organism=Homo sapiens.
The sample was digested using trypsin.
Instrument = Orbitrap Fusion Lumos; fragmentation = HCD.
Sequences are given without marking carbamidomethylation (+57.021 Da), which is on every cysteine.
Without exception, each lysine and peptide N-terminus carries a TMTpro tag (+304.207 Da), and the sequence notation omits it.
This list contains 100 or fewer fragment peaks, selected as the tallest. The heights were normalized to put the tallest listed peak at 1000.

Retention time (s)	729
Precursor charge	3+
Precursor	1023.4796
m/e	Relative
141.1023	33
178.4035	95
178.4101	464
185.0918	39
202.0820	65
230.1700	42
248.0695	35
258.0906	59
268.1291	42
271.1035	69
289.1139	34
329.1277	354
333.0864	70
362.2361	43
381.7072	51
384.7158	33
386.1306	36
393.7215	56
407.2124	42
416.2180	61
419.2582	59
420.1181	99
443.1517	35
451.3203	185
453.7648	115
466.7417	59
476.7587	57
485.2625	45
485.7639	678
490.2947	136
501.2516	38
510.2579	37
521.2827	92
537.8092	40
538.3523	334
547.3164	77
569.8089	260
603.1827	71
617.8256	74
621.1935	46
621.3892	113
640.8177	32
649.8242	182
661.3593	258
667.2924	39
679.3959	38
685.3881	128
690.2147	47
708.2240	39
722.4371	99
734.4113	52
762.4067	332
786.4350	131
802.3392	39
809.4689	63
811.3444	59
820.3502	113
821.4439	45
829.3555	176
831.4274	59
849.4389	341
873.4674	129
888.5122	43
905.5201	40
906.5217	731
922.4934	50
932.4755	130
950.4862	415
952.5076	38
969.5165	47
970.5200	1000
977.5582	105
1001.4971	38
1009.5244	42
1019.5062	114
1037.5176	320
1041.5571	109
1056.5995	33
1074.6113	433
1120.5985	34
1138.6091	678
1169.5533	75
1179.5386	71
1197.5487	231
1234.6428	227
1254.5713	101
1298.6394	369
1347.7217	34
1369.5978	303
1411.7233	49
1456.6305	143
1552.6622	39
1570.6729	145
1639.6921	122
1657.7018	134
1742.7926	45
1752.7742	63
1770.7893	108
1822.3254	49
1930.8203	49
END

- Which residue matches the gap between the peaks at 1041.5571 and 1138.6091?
  Peak-to-peak difference 97.0520; matches proline (P), residue mass 97.0528.

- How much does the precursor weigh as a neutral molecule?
  Computed: 3067.417 Da. Method: (m/z − 1.00728) × 3.

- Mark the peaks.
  [(451.3203, "y1 +K"), (538.3523, "y2 +S"), (685.3881, "y3 +M[Oxidation]"), (786.4350, "y4 +T"), (393.7215, "y4 2+"), (873.4674, "y5 +S"), (970.5200, "y6 +P"), (485.7639, "y6 2+"), (1041.5571, "y7 +A"), (521.2827, "y7 2+"), (1138.6091, "y8 +P"), (569.8089, "y8 2+"), (1298.6394, "y9 +C"), (649.8242, "y9 2+"), (1411.7233, "y10 +I"), (362.2361, "b1 +G"), (419.2582, "b2 +G"), (490.2947, "b3 +A"), (547.3164, "b4 +G"), (661.3593, "b5 +N"), (762.4067, "b6 +T"), (849.4389, "b7 +S"), (950.4862, "b8 +T"), (1037.5176, "b9 +S"), (1197.5487, "b10 +C"), (1254.5713, "b11 +G"), (1369.5978, "b12 +D"), (1456.6305, "b13 +S"), (1570.6729, "b14 +N"), (1657.7018, "b15 +S"), (1770.7893, "b16 +I"), (1930.8203, "b17 +C"), (621.3892, "y3-CH4SO"), (722.4371, "y4-CH4SO"), (384.7158, "y4-H2O 2+"), (809.4689, "y5-CH4SO"), (906.5217, "y6-CH4SO"), (952.5076, "y6-H2O"), (453.7648, "y6-CH4SO 2+"), (476.7587, "y6-H2O 2+"), (977.5582, "y7-CH4SO"), (1074.6113, "y8-CH4SO"), (1120.5985, "y8-H2O"), (537.8092, "y8-CH4SO 2+"), (1234.6428, "y9-CH4SO"), (617.8256, "y9-CH4SO 2+"), (640.8177, "y9-H2O 2+"), (1347.7217, "y10-CH4SO"), (831.4274, "b7-H2O"), (932.4755, "b8-H2O"), (1019.5062, "b9-H2O"), (1179.5386, "b10-H2O"), (1552.6622, "b14-H2O"), (1639.6921, "b15-H2O"), (1752.7742, "b16-H2O"), (734.4113, "a6"), (821.4439, "a7"), (922.4934, "a8"), (1009.5244, "a9"), (1169.5533, "a10"), (1742.7926, "a16"), (185.0918, "internal-PS"), (202.0820, "internal-SN"), (248.0695, "internal-SC"), (258.0906, "internal-CP"), (271.1035, "internal-SNS-H2O"), (289.1139, "internal-SNS"), (329.1277, "internal-CPA"), (333.0864, "internal-CGD"), (420.1181, "internal-SCGD")]

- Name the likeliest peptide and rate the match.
  GGAGNTSTSCGDSNSICPAPSTM[Oxidation]SK (0.99)

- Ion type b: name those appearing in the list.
  b1, b2, b3, b4, b5, b6, b7, b8, b9, b10, b11, b12, b13, b14, b15, b16 and b17.

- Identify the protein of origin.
  Ribose-5-phosphate isomerase (RPIA, P49247), residues 53 to 77.